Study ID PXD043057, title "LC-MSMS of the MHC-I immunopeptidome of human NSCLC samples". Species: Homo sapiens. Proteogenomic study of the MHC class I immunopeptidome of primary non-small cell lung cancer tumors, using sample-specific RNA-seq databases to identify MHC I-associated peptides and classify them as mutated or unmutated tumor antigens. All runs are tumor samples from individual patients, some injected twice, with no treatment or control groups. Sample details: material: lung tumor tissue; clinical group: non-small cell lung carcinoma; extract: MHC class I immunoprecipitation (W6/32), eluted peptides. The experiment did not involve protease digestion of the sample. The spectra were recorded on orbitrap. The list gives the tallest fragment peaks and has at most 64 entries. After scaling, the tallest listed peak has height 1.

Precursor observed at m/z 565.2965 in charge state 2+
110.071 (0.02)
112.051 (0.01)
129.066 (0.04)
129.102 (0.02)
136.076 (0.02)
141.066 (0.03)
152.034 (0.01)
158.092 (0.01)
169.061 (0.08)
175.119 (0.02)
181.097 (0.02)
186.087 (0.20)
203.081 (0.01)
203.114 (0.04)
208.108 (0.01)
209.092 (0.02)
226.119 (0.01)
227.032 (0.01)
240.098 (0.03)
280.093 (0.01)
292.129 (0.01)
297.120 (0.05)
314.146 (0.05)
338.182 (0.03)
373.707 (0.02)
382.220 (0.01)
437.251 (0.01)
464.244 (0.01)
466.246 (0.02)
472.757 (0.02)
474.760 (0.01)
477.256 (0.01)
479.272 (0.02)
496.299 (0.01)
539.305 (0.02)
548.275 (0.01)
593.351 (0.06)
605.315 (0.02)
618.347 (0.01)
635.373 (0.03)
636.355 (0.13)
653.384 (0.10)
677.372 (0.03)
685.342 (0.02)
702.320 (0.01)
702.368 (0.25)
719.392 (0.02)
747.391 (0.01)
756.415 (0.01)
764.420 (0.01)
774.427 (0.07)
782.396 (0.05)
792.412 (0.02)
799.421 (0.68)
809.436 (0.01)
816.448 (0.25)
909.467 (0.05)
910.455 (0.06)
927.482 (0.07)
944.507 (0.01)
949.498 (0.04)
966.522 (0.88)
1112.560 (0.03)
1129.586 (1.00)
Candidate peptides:
  GQQPPQRRY | 0.99
Calculated mass: 1128.5788 Da | Share of listed intensity explained: 59% | Bond coverage: 5 of 8 | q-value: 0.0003 | Protein: Y-box-binding protein 1 (YBX1, P67809) | Residues: 273-281
Fragment annotation:
* 1129.586 = precursor
* 799.421 = y6-NH3
* 816.448 = y6
* 702.368 = y5-NH3
* 186.087 = b2
* 169.061 = b2-NH3
* 927.482 = y7-NH3
* 297.120 = b3-NH3
* 314.146 = b3
* 635.373 = int PPQRR
* 338.182 = y2
* 479.272 = int PPQR
* 792.412 = b7
* 466.246 = b8-NH3++
* 719.392 = y5
* 136.076 = Imm-Y
* 472.757 = y7++
* 605.315 = y4-NH3
* 464.244 = y7-NH3++
* 382.220 = int PQR
* 764.420 = a7
* 944.507 = y7
* 474.760 = b8++
* 158.092 = a2
* 477.256 = y3-NH3